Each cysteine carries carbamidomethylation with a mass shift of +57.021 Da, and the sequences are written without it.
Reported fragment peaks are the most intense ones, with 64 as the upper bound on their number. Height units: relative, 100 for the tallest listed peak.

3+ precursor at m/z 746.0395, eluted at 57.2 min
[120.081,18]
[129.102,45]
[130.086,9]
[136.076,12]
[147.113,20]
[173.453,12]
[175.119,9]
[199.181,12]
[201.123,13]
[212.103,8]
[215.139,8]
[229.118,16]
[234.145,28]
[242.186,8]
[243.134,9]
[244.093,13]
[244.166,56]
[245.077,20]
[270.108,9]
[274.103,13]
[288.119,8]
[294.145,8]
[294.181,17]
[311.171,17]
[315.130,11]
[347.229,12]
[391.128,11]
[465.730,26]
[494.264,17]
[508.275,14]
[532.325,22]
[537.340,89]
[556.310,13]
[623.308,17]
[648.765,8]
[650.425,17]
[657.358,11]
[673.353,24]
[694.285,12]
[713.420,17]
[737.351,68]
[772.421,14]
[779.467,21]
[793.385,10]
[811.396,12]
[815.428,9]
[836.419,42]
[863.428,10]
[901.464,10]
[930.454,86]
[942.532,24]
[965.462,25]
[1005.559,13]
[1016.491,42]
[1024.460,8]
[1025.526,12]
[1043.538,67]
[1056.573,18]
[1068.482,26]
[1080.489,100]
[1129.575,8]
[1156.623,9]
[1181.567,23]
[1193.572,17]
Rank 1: IKNEATSADLIDEVNEM(ox)ISK
Probability correct: 99%
PTMs: oxidation on M17
Precursor error: +1.2 ppm
Backbone bonds with an ion: 15 of 19
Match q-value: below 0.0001
Taxon: Sulfurospirillum multivorans
Neutral mass: 2235.097 Da
Ion assignments:
[120.081,18] [?]
[129.102,45] [y1-H2O]
[130.086,9] [y1-NH3]
[136.076,12] [?]
[147.113,20] [y1]
[173.453,12] [?]
[175.119,9] [?]
[199.181,12] [?]
[201.123,13] [IS internal]
[212.103,8] [?]
[215.139,8] [?]
[229.118,16] [DL internal]
[234.145,28] [y2]
[242.186,8] [b2]
[243.134,9] [?]
[244.093,13] [NE internal]
[244.166,56] [?]
[245.077,20] [DE internal]
[270.108,9] [?]
[274.103,13] [SAD internal]
[288.119,8] [?]
[294.145,8] [?]
[294.181,17] [?]
[311.171,17] [?]
[315.130,11] [NEA internal]
[347.229,12] [y3]
[391.128,11] [NEM(ox) internal]
[465.730,26] [b9++]
[494.264,17] [y4]
[508.275,14] [?]
[532.325,22] [?]
[537.340,89] [?]
[556.310,13] [b5]
[623.308,17] [y5]
[648.765,8] [?]
[650.425,17] [?]
[657.358,11] [b6]
[673.353,24] [y6-CH4SO]
[694.285,12] [?]
[713.420,17] [?]
[737.351,68] [y6]
[772.421,14] [y7-CH4SO]
[779.467,21] [?]
[793.385,10] [?]
[811.396,12] [?]
[815.428,9] [b8]
[836.419,42] [y7]
[863.428,10] [?]
[901.464,10] [y8-CH4SO]
[930.454,86] [b9]
[942.532,24] [?]
[965.462,25] [y8]
[1005.559,13] [?]
[1016.491,42] [y9-CH4SO]
[1024.460,8] [?]
[1025.526,12] [b10-H2O]
[1043.538,67] [b10]
[1056.573,18] [?]
[1068.482,26] [?]
[1080.489,100] [y9]
[1129.575,8] [y10-CH4SO]
[1156.623,9] [b11]
[1181.567,23] [?]
[1193.572,17] [y10]

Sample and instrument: The study covers Sulfurospirillum multivorans and Sulfurospirillum cavolei NBRC 109482. Recorded for this sample: material: cells; extract: crude extract, short SDS gel cleanup. The enzyme used for digestion was trypsin. Recorded with HCD fragmentation (instrument: Orbitrap Fusion).